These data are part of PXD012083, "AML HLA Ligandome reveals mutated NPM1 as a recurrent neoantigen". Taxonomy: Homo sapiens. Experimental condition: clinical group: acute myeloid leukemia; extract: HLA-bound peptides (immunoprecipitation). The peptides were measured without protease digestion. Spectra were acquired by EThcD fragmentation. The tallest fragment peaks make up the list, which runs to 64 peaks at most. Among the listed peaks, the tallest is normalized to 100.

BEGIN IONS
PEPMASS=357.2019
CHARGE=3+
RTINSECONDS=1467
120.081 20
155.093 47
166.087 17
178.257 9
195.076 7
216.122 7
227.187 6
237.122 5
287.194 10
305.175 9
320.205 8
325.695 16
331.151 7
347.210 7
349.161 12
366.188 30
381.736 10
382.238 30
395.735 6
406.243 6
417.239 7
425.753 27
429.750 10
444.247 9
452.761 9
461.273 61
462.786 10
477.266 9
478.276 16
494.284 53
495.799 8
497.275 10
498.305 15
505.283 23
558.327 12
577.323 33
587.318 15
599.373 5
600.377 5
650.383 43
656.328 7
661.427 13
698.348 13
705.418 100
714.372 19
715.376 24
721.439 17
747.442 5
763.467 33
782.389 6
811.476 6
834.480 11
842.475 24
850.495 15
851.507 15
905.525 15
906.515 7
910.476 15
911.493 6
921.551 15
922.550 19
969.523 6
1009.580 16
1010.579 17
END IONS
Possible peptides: {"NPHKRISAF": "very strong"}
Molecular formula: C48H76N16O12 | Calculated mass: 1068.5829 Da | Mass error: +0.9 ppm | Backbone bonds with an ion: 8 of 8 | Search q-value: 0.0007 | From protein: Cyclin-dependent kinase 4 (CDK4, P11802) | Observed mass: 1068.584 Da
Fragment assignments:
* 705.418 = z6
* 461.273 = c8^2+
* 494.284 = c4
* 650.383 = c5
* 577.323 = z5
* 763.467 = c6
* 382.238 = c6^2+
* 366.188 = c3
* 425.753 = c7^2+
* 842.475 = z7
* 120.081 = F immonium
* 166.087 = y1
* 721.439 = y6
* 325.695 = c5^2+
* 478.276 = y8^2+
* 850.495 = c7
* 921.551 = c8
* 349.161 = b3
* 429.750 = y7^2+
* 452.761 = b8^2+
* 444.247 = b8-NH3^2+
* 195.076 = b2-NH3
* 331.151 = b3-H2O
* 417.239 = b7^2+
* 237.122 = y2